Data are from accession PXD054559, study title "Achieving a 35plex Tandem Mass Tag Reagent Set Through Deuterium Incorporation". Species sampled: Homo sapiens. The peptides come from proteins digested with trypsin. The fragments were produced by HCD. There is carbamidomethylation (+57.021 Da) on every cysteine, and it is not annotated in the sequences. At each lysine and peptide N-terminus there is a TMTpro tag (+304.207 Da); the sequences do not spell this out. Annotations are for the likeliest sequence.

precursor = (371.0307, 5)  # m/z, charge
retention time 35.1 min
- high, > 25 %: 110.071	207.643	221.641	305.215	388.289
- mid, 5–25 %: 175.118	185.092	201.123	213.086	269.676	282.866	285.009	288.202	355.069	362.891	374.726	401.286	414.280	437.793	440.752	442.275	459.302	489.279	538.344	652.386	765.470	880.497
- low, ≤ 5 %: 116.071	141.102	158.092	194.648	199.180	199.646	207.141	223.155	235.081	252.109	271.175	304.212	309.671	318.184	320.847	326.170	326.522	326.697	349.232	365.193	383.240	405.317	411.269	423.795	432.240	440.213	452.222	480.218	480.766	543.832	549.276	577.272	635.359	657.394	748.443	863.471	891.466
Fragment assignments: 110.07 imm H, 158.09 y1-NH3, 175.12 y1, 185.09 internal-PD-CO, 213.09 internal-PD, 221.64 b1++, 252.11 internal-NH, 269.68 y4++, 271.18 y2-NH3, 288.20 y2, 305.22 tag ion, 318.18 y5-NH3++, 326.17 internal-PDL, 326.52 y8+++, 326.70 y5++, 362.89 b4+++, 365.19 internal-LNH, 374.73 y6-NH3++, 383.24 y6++, 401.29 y3, 414.28 a1, 432.24 y7-NH3++, 437.79 b2++, 440.21 internal-PDLN, 440.75 y7++, 442.28 b1, 480.22 internal-DLNH, 480.77 y8-NH3++, 489.28 y8++, 538.34 y4, 543.83 b4++, 577.27 internal-PDLNH, 635.36 y5-NH3, 652.39 y5, 657.39 b6++, 748.44 y6-NH3, 765.47 y6, 863.47 y7-NH3, 880.50 y7
Suggested sequence: HKPDLNHILR - very high, 99%
PTMs: only the fixed ones
Molecular formula: C71[13C]14H141N21[15N]4O20
Theoretical neutral mass: 1850.1136 Da
Precursor mass error: +1.9 ppm
Share of listed intensity explained: 67%
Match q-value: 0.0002
Protein: Calpain-15 (CAPN15, O75808)
Position in protein: 31-40
Observed mass: 1850.117 Da
Residues whose order the peaks leave open: none